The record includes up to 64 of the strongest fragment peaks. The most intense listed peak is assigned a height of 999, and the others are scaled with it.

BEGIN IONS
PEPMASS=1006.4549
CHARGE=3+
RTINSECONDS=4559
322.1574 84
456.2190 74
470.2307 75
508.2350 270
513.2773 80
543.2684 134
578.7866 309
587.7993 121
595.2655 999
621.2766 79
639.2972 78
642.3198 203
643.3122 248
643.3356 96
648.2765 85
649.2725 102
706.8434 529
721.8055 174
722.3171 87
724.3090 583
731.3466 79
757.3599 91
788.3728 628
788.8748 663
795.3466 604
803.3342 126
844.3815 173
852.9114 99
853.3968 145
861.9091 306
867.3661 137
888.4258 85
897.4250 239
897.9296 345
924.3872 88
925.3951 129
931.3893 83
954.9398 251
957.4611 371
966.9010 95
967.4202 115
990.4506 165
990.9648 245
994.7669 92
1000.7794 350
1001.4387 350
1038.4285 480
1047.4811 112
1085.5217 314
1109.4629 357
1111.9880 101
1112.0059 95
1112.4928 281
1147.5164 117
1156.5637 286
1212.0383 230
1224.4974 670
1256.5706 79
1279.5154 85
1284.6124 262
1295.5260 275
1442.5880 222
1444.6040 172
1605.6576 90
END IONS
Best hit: RQDLEDSLQAQQYFADANEAESWM[+15.9949]R
Confidence: very strong
Modified residues: oxidation on M24 | Chemical formula: C127H189N37O47S | Calculated mass: 3016.3257 Da | Mass error: +5.7 ppm | Backbone bonds with an ion: 20 of 24 | Protein's organism: Homo sapiens | Measured neutral mass: 3016.343 Da
Labelled peaks:
- y2, 322.1574
- internal QAQQ, 456.2190
- b8-H2O^2, 470.2307
- y3, 508.2350
- b4, 513.2773
- b9^2, 543.2684
- b10^2, 578.7866
- y4, 595.2655
- b5, 642.3198
- y11^2, 648.2765
- b12^2, 706.8434
- y12^2, 721.8055
- y5, 724.3090
- y6-CH4SO, 731.3466
- b6, 757.3599
- b13^2, 788.3728
- b13^2 isotope, 788.8748
- y6, 795.3466
- y13^2, 803.3342
- b7, 844.3815
- b14-H2O^2, 852.9114
- b14-NH3^2, 853.3968
- b14^2, 861.9091
- y14^2, 867.3661
- b15-H2O^2, 888.4258
- b15^2, 897.4250
- b15^2 isotope, 897.9296
- y7, 924.3872
- y15^2, 931.3893
- b16^2, 954.9398
- b8, 957.4611
- y16^2, 966.9010
- b17^2, 990.4506
- prec-NH3^3, 1000.7794
- y8, 1038.4285
- b18^2, 1047.4811
- b9, 1085.5217
- y9, 1109.4629
- b19^2, 1112.0059
- b20^2, 1147.5164
- b10, 1156.5637
- b21^2, 1212.0383
- y10, 1224.4974
- b11, 1284.6124
- y11, 1295.5260
- y12, 1442.5880
- y13, 1605.6576

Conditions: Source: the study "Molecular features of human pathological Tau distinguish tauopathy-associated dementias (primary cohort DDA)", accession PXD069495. Sample source (organism): Homo sapiens. Conditions of this sample: material: cerebral cortex; clinical group: Alzheimer disease; extract: sarkosyl-insoluble fraction. Protease used: trypsin. Instrument = timsTOF Pro.